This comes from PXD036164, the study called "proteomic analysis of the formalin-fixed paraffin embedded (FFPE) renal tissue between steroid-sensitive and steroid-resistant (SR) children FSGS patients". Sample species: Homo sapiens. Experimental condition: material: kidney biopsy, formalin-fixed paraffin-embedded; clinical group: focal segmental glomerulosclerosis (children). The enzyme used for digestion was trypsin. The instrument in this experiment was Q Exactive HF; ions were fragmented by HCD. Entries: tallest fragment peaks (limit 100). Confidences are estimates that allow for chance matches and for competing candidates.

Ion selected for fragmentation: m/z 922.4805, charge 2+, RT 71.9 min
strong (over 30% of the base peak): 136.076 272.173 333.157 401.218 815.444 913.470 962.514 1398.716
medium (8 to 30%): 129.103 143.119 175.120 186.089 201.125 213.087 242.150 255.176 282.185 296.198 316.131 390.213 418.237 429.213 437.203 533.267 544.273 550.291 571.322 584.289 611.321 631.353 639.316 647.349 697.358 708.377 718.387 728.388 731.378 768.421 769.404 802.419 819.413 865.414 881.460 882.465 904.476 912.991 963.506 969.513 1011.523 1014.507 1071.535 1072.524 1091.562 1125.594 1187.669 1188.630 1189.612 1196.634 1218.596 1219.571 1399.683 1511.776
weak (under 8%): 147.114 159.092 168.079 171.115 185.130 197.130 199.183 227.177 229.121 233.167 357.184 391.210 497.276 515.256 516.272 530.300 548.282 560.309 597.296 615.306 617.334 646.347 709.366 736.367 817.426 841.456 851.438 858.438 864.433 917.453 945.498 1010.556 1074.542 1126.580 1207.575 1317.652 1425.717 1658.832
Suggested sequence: QGFID(-18.01)LPEFPFGLEPR, strong
Mods: dehydration on D5 | Formula: C89H126N20O23 | Calculated mass: 1842.9305 Da | Error: +8.7 ppm | Intensity explained: 45% | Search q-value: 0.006 | Protein match: Betaine--homocysteine S-methyltransferase 1 (BHMT, Q93088) | Observed mass: 1842.946 Da
What each peak is: 175.120: y1, 272.173: y2, 401.218: y3, 571.322: y5, 718.387: y6, 815.444: y7, 962.514: y8, 1091.562: y9, 1398.716: y12, 1511.776: y13, 1658.832: y14, 858.438: y15++, 186.089: b2, 333.157: b3, 497.276: y4-NH3, 945.498: y8-NH3, 1074.542: y9-NH3, 168.079: b2-H2O, 316.131: b3-NH3, 429.213: b4-NH3, 639.316: b6-NH3, 736.367: b7-NH3, 864.433: b8-H2O, 865.414: b8-NH3, 1425.717: b13-H2O, 913.470: precursor-H2O++, 143.119: int(GL-CO), 171.115: int(GL), 437.203: int(D(-18.01)LPE)